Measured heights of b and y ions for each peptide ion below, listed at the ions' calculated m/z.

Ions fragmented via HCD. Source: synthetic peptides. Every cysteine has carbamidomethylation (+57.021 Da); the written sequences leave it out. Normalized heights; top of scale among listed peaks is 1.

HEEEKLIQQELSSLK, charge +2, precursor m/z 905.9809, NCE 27
{147.11, 0.15}[y1+] {260.20, 0.13}[y2+] {267.11, 1.00}[b2+]
{347.23, 0.31}[y3+] {396.15, 0.34}[b3+] {434.26, 0.42}[y4+]
{525.19, 0.43}[b4+] {547.34, 0.33}[y5+] {632.81, 0.05}[b10++]
{653.29, 0.55}[b5+] {676.39, 0.19}[y6+] {689.35, 0.10}[b11++]
{732.87, 0.14}[b12++] {766.37, 0.46}[b6+] {772.93, 0.29}[y13++]
{776.39, 0.30}[b13++] {804.45, 0.30}[y7+] {832.93, 0.39}[b14++]
{837.45, 0.73}[y14++] {879.46, 0.78}[b7+] {932.50, 0.92}[y8+]
{1007.52, 0.28}[b8+] {1045.59, 0.62}[y9+] {1135.57, 0.11}[b9+]
{1158.67, 0.60}[y10+] {1264.62, 0.19}[b10+] {1286.77, 0.29}[y11+]
{1377.70, 0.20}[b11+] {1415.81, 0.20}[y12+] {1464.73, 0.10}[b12+]
{1544.85, 0.41}[y13+]

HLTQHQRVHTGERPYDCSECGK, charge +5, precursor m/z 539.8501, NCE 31
{147.11, 0.33}[y1+] {204.13, 0.36}[y2+] {309.16, 0.13}[b5++]
{352.20, 0.27}[b3+] {364.16, 0.91}[y3+] {379.87, 0.24}[b9+++]
{413.55, 0.12}[b10+++] {451.24, 0.16}[b7++] {480.26, 0.13}[b4+]
{493.21, 0.57}[y4+] {500.78, 0.21}[b8++] {569.30, 0.70}[b9++]
{580.24, 0.63}[y5+] {614.32, 0.17}[b15+++] {650.96, 0.32}[y16+++]
{652.66, 0.67}[b16+++] {693.64, 0.52}[y17+++] {700.78, 0.23}[y11++]
{706.00, 0.40}[b17+++] {729.29, 1.00}[y12++] {735.01, 0.29}[b18+++]
{739.33, 0.80}[y18+++] {740.27, 0.45}[y6+] {778.03, 0.29}[b19+++]
{779.82, 0.55}[y13++]

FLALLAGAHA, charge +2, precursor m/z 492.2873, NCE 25
{227.11, 0.09}[y2+] {261.16, 0.45}[b2+] {270.15, 0.01}[y6++]
{298.15, 0.02}[y3+] {326.69, 0.01}[y7++] {332.20, 0.31}[b3+]
{355.17, 0.13}[y4+] {362.21, 0.01}[y8++] {418.75, 0.01}[y9++]
{426.21, 0.29}[y5+] {445.28, 0.11}[b4+] {447.76, 0.01}[b9++]
{539.29, 0.37}[y6+] {558.36, 0.04}[b5+] {629.40, 0.01}[b6+]
{652.38, 0.28}[y7+] {723.41, 1.00}[y8+] {836.50, 0.06}[y9+]

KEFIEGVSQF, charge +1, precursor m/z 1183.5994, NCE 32
{258.14, 0.41}[b2+] {381.18, 0.12}[y3+] {405.21, 0.30}[b3+]
{518.30, 0.54}[b4+] {647.34, 0.61}[b5+] {704.36, 0.31}[b6+]
{803.43, 1.00}[b7+] {890.46, 0.30}[b8+] {1018.52, 0.28}[b9+]

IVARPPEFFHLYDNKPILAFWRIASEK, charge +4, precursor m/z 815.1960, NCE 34
{147.11, 0.39}[y1+] {213.16, 0.19}[b2+] {276.16, 0.08}[y2+]
{284.20, 0.04}[b3+] {363.19, 0.20}[y3+] {382.23, 0.04}[b7++]
{434.22, 0.10}[y4+] {440.30, 0.34}[b4+] {455.76, 0.05}[b8++]
{518.78, 0.07}[y8++] {529.30, 0.08}[b9++] {547.31, 0.05}[y5+]
{554.30, 0.04}[y9++] {597.82, 1.00}[b10++] {610.84, 0.03}[y10++]
{642.34, 0.18}[b16+++] {654.37, 0.37}[b11++] {680.04, 0.03}[b17+++]
{688.71, 0.04}[y17+++] {703.41, 0.13}[y6+] {715.91, 0.31}[y12++]
{734.40, 0.08}[y18+++] {735.90, 0.15}[b12++] {763.45, 0.31}[b7+]
{779.96, 0.06}[y13++] {783.42, 0.10}[y19+++] {793.41, 0.30}[b13++]
{832.45, 0.03}[y20+++] {836.98, 0.11}[y14++] {850.43, 0.24}[b14++]
{889.49, 0.25}[y7+] {894.49, 0.10}[y15++] {904.49, 0.03}[b22+++]
{910.51, 0.37}[b8+] {914.48, 0.28}[b15++] {940.16, 0.04}[y23+++]
{963.01, 0.05}[b16++] {976.03, 0.27}[y16++] {1019.55, 0.05}[b17++]
{1032.57, 0.21}[y17++] {1036.56, 0.37}[y8+] {1057.58, 0.94}[b9+]
{1101.10, 0.05}[y18++] {1107.59, 0.46}[y9+] {1194.64, 0.13}[b10+]
{1220.68, 0.39}[y10+] {1307.73, 0.07}[b11+] {1333.76, 0.09}[y11+]
{1430.82, 0.52}[y12+]

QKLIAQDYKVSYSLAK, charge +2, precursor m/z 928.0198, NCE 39
{147.11, 0.27}[y1+] {218.15, 0.45}[y2+] {257.16, 0.27}[b2+]
{331.23, 0.18}[y3+] {370.24, 1.00}[b3+] {418.27, 0.22}[y4+]
{483.33, 0.07}[b4+] {554.37, 0.05}[b5+] {581.33, 0.13}[y5+]
{668.36, 0.31}[y6+] {767.43, 0.15}[y7+] {895.52, 0.10}[y8+]
{960.51, 0.03}[b8+] {1058.59, 0.12}[y9+] {1173.61, 0.04}[y10+]
{1301.67, 0.04}[y11+] {1372.71, 0.11}[y12+] {1485.79, 0.05}[y13+]

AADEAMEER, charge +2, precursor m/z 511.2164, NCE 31
{143.08, 0.44}[b2+] {175.12, 0.15}[y1+] {258.11, 0.28}[b3+]
{282.63, 0.02}[y4++] {304.16, 0.24}[y2+] {318.14, 0.01}[y5++]
{387.15, 0.07}[b4+] {433.20, 0.25}[y3+] {440.18, 0.02}[y7++]
{458.19, 0.03}[b5+] {475.70, 0.01}[y8++] {564.24, 0.61}[y4+]
{635.28, 0.87}[y5+] {764.32, 0.45}[y6+] {879.35, 1.00}[y7+]
{950.39, 0.11}[y8+]

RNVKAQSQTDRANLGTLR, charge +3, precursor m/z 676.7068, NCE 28
{175.12, 0.48}[y1+] {271.15, 0.04}[b2+] {288.20, 0.04}[y2+]
{370.22, 0.03}[b3+] {446.27, 0.04}[y4+] {450.77, 1.00}[y8++]
{498.31, 0.02}[b4+] {508.29, 0.04}[y9++] {558.81, 0.02}[y10++]
{559.36, 0.02}[y5+] {564.79, 0.04}[b10++] {569.35, 0.02}[b5+]
{622.84, 0.02}[y11++] {642.84, 0.12}[b11++] {666.35, 0.05}[y12++]
{673.40, 0.05}[y6+] {678.36, 0.04}[b12++] {697.41, 0.03}[b6+]
{730.38, 0.05}[y13++] {735.38, 0.06}[b13++] {744.44, 0.14}[y7+]
{765.90, 0.08}[y14++] {791.92, 0.05}[b14++] {820.43, 0.09}[b15++]
{829.95, 0.13}[y15++] {870.96, 0.13}[b16++] {879.48, 0.11}[y16++]
{900.54, 0.03}[y8+] {927.50, 0.33}[b17++] {936.51, 0.33}[y17++]
{1128.58, 0.24}[b10+]

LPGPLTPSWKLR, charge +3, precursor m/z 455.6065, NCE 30
{175.12, 0.05}[y1+] {208.65, 0.01}[y3++] {211.14, 0.18}[b2+]
{268.17, 0.14}[b3+] {288.20, 0.08}[y2+] {301.69, 0.03}[y4++]
{345.21, 0.01}[y5++] {365.22, 0.10}[b4+] {393.73, 0.29}[y6++]
{416.30, 0.14}[y3+] {444.26, 0.20}[y7++] {478.30, 0.03}[b5+]
{500.80, 0.05}[y8++] {549.33, 0.39}[y9++] {577.84, 0.67}[y10++]
{579.35, 0.02}[b6+] {602.38, 0.17}[y4+] {626.36, 0.28}[y11++]
{689.41, 0.15}[y5+] {763.43, 0.01}[b8+] {786.46, 1.00}[y6+]
{887.51, 0.32}[y7+] {1000.59, 0.10}[y8+] {1097.65, 0.01}[y9+]
{1154.67, 0.03}[y10+]

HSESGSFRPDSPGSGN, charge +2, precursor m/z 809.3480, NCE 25
{133.06, 0.05}[y1+] {225.10, 0.97}[b2+] {354.14, 0.27}[b3+]
{431.19, 0.65}[y5+] {441.17, 0.18}[b4+] {498.19, 0.07}[b5+]
{518.22, 1.00}[y6+] {550.74, 0.09}[b10++] {594.26, 0.05}[b11++]
{671.29, 0.19}[b13++] {714.81, 0.52}[b14++] {730.30, 0.37}[y8+]
{732.29, 0.12}[b7+] {740.82, 0.22}[y15++] {743.32, 0.54}[b15++]
{886.40, 0.13}[y9+] {888.40, 0.38}[b8+] {1033.47, 0.05}[y10+]
{1100.48, 0.78}[b10+] {1120.50, 0.05}[y11+] {1177.52, 0.21}[y12+]
{1187.51, 0.23}[b11+] {1264.56, 0.38}[y13+] {1393.60, 0.54}[y14+]
{1480.63, 0.39}[y15+]

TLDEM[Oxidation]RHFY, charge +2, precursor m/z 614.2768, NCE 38
{182.08, 1.00}[y1+] {215.14, 0.89}[b2+] {329.15, 0.32}[y2+]
{466.21, 0.39}[y3+] {622.31, 0.31}[y4+] {762.35, 0.25}[b6+]
{769.35, 0.33}[y5+] {899.40, 0.24}[b7+] {1013.41, 0.47}[y7+]

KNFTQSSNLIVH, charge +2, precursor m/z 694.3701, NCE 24
{156.08, 1.00}[y1+] {243.15, 0.06}[b2+] {255.15, 0.59}[y2+]
{368.23, 0.08}[y3+] {390.21, 0.06}[b3+] {454.22, 0.02}[b8++]
{481.31, 0.02}[y4+] {491.26, 0.03}[b4+] {510.76, 0.12}[b9++]
{567.30, 0.05}[b10++] {573.30, 0.01}[y10++] {595.36, 0.02}[y5+]
{616.84, 0.04}[b11++] {619.32, 0.05}[b5+] {630.32, 0.04}[y11++]
{682.39, 0.04}[y6+] {706.35, 0.03}[b6+] {769.42, 0.13}[y7+]
{793.38, 0.01}[b7+] {897.48, 0.07}[y8+] {907.43, 0.06}[b8+]
{998.53, 0.14}[y9+] {1020.51, 0.20}[b9+] {1133.59, 0.36}[b10+]
{1145.59, 0.14}[y10+] {1232.66, 0.46}[b11+] {1259.64, 0.15}[y11+]

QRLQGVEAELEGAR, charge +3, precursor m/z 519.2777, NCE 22
{175.12, 0.13}[y1+] {273.16, 0.18}[y5++] {292.17, 0.09}[b5++]
{303.18, 0.62}[y3+] {337.68, 0.05}[y6++] {341.70, 0.25}[b6++]
{373.20, 0.15}[y7++] {398.25, 0.05}[b3+] {406.22, 0.66}[b7++]
{432.22, 0.99}[y4+] {437.72, 0.09}[y8++] {441.74, 0.39}[b8++]
{506.26, 0.90}[b9++] {526.31, 0.16}[b4+] {545.30, 1.00}[y5+]
{562.81, 0.20}[b10++] {583.33, 0.38}[b5+] {627.33, 0.19}[b11++]
{674.35, 0.58}[y6+] {682.40, 0.52}[b6+] {745.38, 0.65}[y7+]
{811.44, 0.31}[b7+] {874.43, 0.55}[y8+] {882.48, 0.15}[b8+]
{1011.52, 0.29}[b9+]

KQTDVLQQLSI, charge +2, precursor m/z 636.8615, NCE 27
{132.10, 0.16}[y1+] {219.13, 1.00}[y2+] {257.16, 0.03}[b2+]
{332.22, 0.16}[y3+] {343.20, 0.11}[b6++] {358.21, 0.05}[b3+]
{407.23, 0.40}[b7++] {460.28, 0.15}[y4+] {471.26, 0.66}[b8++]
{473.24, 0.09}[b4+] {527.80, 0.38}[b9++] {571.31, 0.46}[b10++]
{572.30, 0.47}[b5+] {588.34, 0.11}[y5+] {685.39, 0.61}[b6+]
{701.42, 0.05}[y6+] {813.45, 0.51}[b7+] {941.51, 0.98}[b8+]
{1054.59, 0.77}[b9+] {1141.62, 0.12}[b10+]